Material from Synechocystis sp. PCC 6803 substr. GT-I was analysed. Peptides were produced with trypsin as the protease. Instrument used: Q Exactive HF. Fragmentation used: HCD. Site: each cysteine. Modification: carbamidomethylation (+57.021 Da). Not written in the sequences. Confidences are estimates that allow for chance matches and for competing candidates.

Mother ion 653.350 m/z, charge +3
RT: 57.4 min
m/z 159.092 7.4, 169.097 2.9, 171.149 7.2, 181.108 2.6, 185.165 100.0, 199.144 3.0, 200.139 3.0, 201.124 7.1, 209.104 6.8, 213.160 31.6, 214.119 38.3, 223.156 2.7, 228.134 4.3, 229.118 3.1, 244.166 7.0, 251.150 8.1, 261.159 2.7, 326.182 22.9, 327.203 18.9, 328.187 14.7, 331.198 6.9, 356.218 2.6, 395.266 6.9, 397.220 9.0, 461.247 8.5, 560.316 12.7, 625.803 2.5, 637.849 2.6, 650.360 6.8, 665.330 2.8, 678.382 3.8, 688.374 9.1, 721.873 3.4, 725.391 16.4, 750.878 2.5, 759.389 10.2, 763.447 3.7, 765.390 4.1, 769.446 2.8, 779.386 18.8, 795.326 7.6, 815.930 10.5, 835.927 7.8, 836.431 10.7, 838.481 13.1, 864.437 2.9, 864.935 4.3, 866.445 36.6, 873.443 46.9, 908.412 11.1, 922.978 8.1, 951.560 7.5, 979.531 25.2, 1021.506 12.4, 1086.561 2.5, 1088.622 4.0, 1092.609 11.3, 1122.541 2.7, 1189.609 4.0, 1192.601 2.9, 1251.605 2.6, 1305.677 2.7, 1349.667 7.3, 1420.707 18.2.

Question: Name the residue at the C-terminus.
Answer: Glycine (G)

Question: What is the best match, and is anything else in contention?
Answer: LVDLNEGEHLITQVAHLG
Assignment confidence: 99%

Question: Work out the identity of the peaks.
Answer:
- internal AH-28, 181.108
- a(2), 185.165
- internal LN-28, 200.139
- internal DL-28, 201.124
- internal AH, 209.104
- b(2), 213.160
- internal HL-28, 223.156
- internal LN, 228.134
- internal DL, 229.118
- internal HL, 251.150
- y(3), 326.182
- b(3), 328.187
- y(4), 397.220
- y(12)^2, 637.849
- y(7), 725.391
- y(14)-17^2, 750.878
- y(14)^2, 759.389
- y(15)^2, 815.930
- y(8), 838.481
- y(16)-18^2, 864.437
- y(16)-17^2, 864.935
- y(16)^2, 873.443
- y(17)^2, 922.978
- y(9), 951.560
- y(10), 1088.622